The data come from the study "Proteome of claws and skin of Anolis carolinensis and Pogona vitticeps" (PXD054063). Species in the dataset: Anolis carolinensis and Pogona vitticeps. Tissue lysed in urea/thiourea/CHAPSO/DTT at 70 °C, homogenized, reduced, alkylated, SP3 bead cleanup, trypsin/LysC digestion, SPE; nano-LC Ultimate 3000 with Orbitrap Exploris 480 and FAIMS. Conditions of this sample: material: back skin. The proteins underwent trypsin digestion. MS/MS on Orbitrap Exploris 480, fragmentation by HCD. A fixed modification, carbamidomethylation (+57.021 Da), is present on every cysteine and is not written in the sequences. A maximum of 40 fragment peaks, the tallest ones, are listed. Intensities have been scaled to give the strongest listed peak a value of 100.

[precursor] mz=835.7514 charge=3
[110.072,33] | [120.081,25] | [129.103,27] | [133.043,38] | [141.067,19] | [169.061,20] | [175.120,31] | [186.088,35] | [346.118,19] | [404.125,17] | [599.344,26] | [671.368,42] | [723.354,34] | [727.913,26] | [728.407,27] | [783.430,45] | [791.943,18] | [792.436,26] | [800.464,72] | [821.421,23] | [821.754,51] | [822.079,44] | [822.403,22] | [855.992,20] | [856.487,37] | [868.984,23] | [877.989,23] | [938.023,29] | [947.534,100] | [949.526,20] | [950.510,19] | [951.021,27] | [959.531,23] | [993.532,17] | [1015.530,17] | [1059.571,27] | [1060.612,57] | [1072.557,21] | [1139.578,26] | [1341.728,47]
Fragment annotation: 175.12 y1, 800.46 y7, 947.53 y8, 1060.61 y9, 599.34 y10(2+), 1341.73 y12, 671.37 y12(2+), 727.91 y13(2+), 791.94 y14(2+), 186.09 b2, 346.12 b3, 783.43 y7-NH3, 868.98 y15-NH3(2+), 950.51 y16-NH3(2+), 169.06 b2-NH3, 404.13 internal CDQ, 110.07 imm. H, 120.08 imm. F, 133.04 imm. C(cam)
Top hit: ANCDQYK[+43.0058]QIGSHLFGNELIVR
Match probability: 65%